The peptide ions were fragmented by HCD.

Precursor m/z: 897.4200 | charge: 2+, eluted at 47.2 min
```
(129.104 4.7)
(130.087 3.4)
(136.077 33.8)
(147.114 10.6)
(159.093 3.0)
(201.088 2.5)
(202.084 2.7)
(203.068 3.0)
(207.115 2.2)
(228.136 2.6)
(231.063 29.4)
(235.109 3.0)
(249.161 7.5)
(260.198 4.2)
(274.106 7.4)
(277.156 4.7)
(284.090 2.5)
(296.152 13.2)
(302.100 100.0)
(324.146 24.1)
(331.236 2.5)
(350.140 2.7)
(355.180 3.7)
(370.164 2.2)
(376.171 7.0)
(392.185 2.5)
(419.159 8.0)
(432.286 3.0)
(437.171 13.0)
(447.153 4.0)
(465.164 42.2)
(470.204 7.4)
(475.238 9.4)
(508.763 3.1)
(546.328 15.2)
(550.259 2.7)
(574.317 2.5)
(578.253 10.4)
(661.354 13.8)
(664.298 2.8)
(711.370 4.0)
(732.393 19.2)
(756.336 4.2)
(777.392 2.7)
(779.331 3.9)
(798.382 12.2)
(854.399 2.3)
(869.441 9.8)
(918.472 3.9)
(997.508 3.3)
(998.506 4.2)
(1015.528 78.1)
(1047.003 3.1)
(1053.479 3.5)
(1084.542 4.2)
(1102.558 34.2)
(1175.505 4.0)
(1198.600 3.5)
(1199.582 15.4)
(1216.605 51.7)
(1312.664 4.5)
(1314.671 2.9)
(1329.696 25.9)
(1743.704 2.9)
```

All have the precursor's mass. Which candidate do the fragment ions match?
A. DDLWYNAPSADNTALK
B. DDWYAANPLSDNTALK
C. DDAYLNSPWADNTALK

Choice C (DDAYLNSPWADNTALK).

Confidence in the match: 90%
Peak assignments: 147.11 (y1), 260.20 (y2), 331.24 (y3), 432.29 (y4), 546.33 (y5), 661.35 (y6), 732.39 (y7), 918.47 (y8), 1015.53 (y9), 1102.56 (y10), 1216.61 (y11), 1329.70 (y12), 231.06 (b2), 302.10 (b3), 465.16 (b4), 578.25 (b5), 779.33 (b7), 129.10 (y1-18), 130.09 (y1-17), 997.51 (y9-18), 998.51 (y9-17), 1084.54 (y10-18), 1198.60 (y11-18), 1199.58 (y11-17), 1312.66 (y12-17), 284.09 (b3-18), 447.15 (b4-18), 203.07 (a2), 274.11 (a3), 437.17 (a4), 202.08 (int(NS)), 207.12 (int(AY-28)), 228.14 (int(LN)), 235.11 (int(AY)), 249.16 (int(YL-28)), 277.16 (int(YL)), 355.18 (int(PWA)), 470.20 (int(PWAD)), 136.08 (immonium Y), 159.09 (immonium W)